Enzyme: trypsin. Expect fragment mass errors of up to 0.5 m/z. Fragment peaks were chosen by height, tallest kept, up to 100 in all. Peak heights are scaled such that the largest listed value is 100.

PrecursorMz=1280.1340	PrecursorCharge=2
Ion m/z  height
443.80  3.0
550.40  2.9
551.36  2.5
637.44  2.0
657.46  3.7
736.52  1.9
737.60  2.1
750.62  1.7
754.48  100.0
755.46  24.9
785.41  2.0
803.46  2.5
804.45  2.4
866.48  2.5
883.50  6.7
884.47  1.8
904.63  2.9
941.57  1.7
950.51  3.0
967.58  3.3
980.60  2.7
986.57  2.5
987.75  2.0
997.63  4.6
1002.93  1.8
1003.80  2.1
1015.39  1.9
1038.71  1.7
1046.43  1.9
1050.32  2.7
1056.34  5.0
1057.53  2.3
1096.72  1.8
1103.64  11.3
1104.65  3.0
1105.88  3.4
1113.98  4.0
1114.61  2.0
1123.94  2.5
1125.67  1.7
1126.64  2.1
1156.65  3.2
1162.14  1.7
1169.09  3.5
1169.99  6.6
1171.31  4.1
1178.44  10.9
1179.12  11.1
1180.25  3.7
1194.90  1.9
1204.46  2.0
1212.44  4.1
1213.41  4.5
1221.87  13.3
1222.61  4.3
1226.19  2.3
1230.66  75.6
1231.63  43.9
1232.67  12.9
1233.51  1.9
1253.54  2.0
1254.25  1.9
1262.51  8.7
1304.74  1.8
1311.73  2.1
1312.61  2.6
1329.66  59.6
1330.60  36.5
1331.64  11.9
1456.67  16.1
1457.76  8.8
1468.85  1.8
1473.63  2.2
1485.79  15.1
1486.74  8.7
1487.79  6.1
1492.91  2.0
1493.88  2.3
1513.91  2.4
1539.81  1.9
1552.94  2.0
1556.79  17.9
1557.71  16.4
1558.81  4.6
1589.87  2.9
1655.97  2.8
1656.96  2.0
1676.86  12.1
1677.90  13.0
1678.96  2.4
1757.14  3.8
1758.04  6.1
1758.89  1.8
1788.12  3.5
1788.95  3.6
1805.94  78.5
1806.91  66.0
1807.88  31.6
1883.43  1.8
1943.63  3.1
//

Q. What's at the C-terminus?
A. Valine, written V.

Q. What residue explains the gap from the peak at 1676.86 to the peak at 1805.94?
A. Spacing 129.08 -> glutamate (E), residue mass 129.04.

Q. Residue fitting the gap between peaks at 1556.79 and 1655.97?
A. A difference of 99.18 is observed; it matches valine (V), residue mass 99.07.

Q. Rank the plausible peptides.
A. TVITDSGETVARPEGYEPPVQQSV
Match confidence: 0.99

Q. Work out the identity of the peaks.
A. 657.46 -> y6, 754.48 -> y7, 883.50 -> y8, 1103.64 -> y10, 1329.66 -> y12, 1485.79 -> y13, 1556.79 -> y14, 1655.97 -> y15, 803.46 -> b8, 1230.66 -> b12, 1456.67 -> b14, 1513.91 -> b15, 1676.86 -> b16, 1805.94 -> b17, 1178.44 -> b22 2+, 1221.87 -> b23 2+, 866.48 -> y8-NH3, 1311.73 -> y12-H2O, 1312.61 -> y12-NH3, 785.41 -> b8-H2O, 755.46 -> y7 M+1, 884.47 -> y8 M+1, 1104.65 -> y10 M+1, 1231.63 -> b12 M+1, 1330.60 -> y12 M+1, 1457.76 -> b14 M+1, 1486.74 -> y13 M+1, 1557.71 -> y14 M+1, 1656.96 -> y15 M+1, 1677.90 -> b16 M+1, 1806.91 -> b17 M+1

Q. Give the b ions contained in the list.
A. b8, b12, b14, b15, b16, b17, b22 and b23.

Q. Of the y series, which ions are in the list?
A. y6, y7, y8, y10, y12, y13, y14 and y15.